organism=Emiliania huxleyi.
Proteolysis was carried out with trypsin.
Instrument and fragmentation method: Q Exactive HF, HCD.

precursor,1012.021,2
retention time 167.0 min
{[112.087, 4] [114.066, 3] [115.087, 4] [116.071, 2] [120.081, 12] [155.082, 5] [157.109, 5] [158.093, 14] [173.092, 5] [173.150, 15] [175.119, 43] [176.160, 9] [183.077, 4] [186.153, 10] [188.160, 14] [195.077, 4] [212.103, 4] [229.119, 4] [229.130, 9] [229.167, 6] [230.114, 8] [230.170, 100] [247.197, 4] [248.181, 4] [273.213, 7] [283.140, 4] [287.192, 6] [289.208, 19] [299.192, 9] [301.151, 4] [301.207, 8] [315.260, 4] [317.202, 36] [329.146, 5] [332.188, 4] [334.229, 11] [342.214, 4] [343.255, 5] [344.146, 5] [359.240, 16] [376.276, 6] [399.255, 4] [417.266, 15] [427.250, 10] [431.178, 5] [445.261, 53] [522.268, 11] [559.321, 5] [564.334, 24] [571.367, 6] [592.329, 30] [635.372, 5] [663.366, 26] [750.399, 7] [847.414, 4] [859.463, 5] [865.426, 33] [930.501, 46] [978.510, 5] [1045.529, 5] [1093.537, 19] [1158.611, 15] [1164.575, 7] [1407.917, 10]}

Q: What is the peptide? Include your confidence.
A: [+229.1629]-SQFASDLDAATQAELAR (confident, 99%)

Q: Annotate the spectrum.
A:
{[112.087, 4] [R-NH3 immonium] [114.066, 3] [unknown] [115.087, 4] [unknown] [116.071, 2] [unknown] [120.081, 12] [F immonium] [155.082, 5] [AT-H2O internal] [157.109, 5] [y1-H2O] [158.093, 14] [y1-NH3] [173.092, 5] [AT internal] [173.150, 15] [unknown] [175.119, 43] [y1] [176.160, 9] [unknown] [183.077, 4] [unknown] [186.153, 10] [unknown] [188.160, 14] [unknown] [195.077, 4] [unknown] [212.103, 4] [TQ-H2O internal] [229.119, 4] [DL internal] [229.130, 9] [y2-NH3] [229.167, 6] [unknown] [230.114, 8] [TQ internal] [230.170, 100] [intact tag] [247.197, 4] [unknown] [248.181, 4] [unknown] [273.213, 7] [unknown] [283.140, 4] [ATQ-H2O internal] [287.192, 6] [unknown] [289.208, 19] [a1] [299.192, 9] [unknown] [301.151, 4] [ATQ internal] [301.207, 8] [unknown] [315.260, 4] [unknown] [317.202, 36] [b1] [329.146, 5] [QAE internal] [332.188, 4] [unknown] [334.229, 11] [unknown] [342.214, 4] [y3-NH3] [343.255, 5] [unknown] [344.146, 5] [DLD internal] [359.240, 16] [y3] [376.276, 6] [unknown] [399.255, 4] [unknown] [417.266, 15] [a2] [427.250, 10] [b2-H2O] [431.178, 5] [SDLD internal] [445.261, 53] [b2] [522.268, 11] [unknown] [559.321, 5] [y5] [564.334, 24] [a3] [571.367, 6] [unknown] [592.329, 30] [b3] [635.372, 5] [a4] [663.366, 26] [b4] [750.399, 7] [b5] [847.414, 4] [b6-H2O] [859.463, 5] [y8] [865.426, 33] [b6] [930.501, 46] [y9] [978.510, 5] [b7] [1045.529, 5] [y10] [1093.537, 19] [b8] [1158.611, 15] [y11] [1164.575, 7] [b9] [1407.917, 10] [unknown]}

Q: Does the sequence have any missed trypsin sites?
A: No missed sites.

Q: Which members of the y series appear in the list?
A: y1, y3, y5, y8, y9, y10 and y11.